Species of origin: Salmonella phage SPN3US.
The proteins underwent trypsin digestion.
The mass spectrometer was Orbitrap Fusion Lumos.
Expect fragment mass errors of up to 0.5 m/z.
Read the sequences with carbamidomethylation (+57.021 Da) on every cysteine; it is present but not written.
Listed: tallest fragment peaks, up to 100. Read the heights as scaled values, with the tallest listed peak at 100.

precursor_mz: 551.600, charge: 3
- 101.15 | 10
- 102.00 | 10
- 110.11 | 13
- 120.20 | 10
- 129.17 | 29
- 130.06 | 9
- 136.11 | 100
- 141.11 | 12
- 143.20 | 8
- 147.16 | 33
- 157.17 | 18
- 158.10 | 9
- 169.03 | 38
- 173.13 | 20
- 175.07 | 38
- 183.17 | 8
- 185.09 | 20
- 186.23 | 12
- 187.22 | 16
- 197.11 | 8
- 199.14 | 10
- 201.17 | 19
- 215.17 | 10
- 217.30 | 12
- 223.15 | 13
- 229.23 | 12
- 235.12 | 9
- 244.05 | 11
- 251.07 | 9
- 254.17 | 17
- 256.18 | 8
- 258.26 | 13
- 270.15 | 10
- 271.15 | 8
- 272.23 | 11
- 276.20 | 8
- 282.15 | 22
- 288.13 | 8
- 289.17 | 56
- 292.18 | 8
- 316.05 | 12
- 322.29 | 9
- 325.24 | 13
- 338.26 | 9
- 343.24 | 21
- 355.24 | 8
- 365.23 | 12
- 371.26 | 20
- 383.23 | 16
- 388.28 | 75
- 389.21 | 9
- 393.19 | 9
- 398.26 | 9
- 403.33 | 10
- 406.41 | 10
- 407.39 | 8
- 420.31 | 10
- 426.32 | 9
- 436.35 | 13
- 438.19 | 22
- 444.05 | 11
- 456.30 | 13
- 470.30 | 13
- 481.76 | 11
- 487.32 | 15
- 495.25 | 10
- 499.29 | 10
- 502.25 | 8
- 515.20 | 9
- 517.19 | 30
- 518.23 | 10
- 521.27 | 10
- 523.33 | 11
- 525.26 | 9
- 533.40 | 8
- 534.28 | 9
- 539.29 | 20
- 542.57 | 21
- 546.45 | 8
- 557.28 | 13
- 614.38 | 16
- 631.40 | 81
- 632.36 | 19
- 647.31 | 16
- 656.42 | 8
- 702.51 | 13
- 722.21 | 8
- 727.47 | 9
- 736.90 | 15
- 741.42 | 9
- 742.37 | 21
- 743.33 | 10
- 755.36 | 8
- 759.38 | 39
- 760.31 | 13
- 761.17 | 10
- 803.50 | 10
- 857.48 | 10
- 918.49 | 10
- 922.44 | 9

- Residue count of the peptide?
  Residue count: 16.

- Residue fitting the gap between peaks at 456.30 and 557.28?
  Gap 100.98: threonine (T), residue mass 101.05.

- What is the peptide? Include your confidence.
  1. SSPALTSSYQNEVGGR (confidence 0.99)

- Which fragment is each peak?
  136.11 → immonium Y
147.16 → a2
175.07 → b2 or y1
289.17 → y3
343.24 → b4
388.28 → y4
389.21 → y4 iso1
456.30 → b5
499.29 → y5-H2O
517.19 → y5
518.23 → y5 iso1
539.29 → b6-H2O
557.28 → b6
631.40 → y6
632.36 → y6 iso1
742.37 → y7-NH3
743.33 → y7-NH3 iso1
759.38 → y7
760.31 → y7 iso1
922.44 → y8

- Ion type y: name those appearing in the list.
  y3, y4, y5, y6, y7 and y8.